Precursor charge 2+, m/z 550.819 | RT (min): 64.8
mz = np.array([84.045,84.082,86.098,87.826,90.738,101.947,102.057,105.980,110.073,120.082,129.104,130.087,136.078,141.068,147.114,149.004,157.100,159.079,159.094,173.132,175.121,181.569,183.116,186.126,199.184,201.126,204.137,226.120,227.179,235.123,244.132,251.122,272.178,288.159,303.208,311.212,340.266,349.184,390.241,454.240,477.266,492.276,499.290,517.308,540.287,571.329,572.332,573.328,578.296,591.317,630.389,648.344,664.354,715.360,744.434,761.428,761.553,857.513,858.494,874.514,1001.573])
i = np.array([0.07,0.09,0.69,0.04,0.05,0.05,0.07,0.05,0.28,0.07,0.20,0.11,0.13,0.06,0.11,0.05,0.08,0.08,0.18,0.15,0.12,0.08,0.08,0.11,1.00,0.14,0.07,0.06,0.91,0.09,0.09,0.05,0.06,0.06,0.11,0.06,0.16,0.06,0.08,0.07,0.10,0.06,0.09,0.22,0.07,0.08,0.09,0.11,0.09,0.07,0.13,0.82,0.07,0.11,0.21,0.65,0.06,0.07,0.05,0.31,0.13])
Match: VGSLNIEQLK
Estimated probability: 0.99
Elemental formula: C48H85N13O16 | Monoisotopic mass: 1099.6237 Da | Matched intensity: 25% | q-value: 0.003 | From protein: Cytoskeleton-associated protein 2-like (CKAP2L, Q8IYA6) | Peptide ends: one end was not made by the enzyme | Stretches of unproven order: E7-L9
Peak identities: 84.045 [imm(E-H2O)], 84.082 [imm(K-NH3)], 86.098 [imm(L/I)], 102.057 [imm(E)], 129.104 [a2], 130.087 [y1-NH3], 147.114 [y1], 157.100 [b2], 226.120 [b3-H2O], 244.132 [b3], 499.290 [y4-H2O], 517.308 [y4], 630.389 [y5], 744.434 [y6], 857.513 [y7], 1001.573 [y9]

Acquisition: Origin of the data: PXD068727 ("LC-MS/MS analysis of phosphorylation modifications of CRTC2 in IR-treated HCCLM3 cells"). organism=Homo sapiens. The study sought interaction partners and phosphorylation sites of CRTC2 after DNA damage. Sample conditions: strain: HCCLM3; material: cells; treatment: ionizing irradiation; extract: CRTC2 pull-down, tryptic digest. Digestion enzyme: trypsin. Which instrument and fragmentation? Orbitrap Eclipse and HCD.